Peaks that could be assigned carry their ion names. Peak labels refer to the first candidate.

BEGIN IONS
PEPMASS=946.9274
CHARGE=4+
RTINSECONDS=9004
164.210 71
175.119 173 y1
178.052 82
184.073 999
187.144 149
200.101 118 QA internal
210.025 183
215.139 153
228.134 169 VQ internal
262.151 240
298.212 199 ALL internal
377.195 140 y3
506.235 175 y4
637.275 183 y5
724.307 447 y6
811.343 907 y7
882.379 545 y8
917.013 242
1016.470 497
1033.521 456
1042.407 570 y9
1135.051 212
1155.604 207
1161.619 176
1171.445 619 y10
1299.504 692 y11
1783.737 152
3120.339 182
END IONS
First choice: ADGHMGNEFSTGLAVQALLAMGSQVQEC[Carbamidomethyl]ASSMEAMR (very likely)
Calculated mass: 3783.6783 Da | Bonds covered: 10 of 35 | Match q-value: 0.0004 | Source protein: Transcobalamin-2 (TCO2, C0H8M3) | Location: 233-268 | Protein's organism: Salmo salar | Observed mass: 3783.680 Da | Order not shown by the fragments: A1-V25, A34-M35

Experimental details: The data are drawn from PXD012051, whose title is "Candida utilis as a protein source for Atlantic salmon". Sample source (organism): Salmo salar. Sample conditions: material: blood plasma. The protease used was trypsin. For these measurements the instrument was Q Exactive.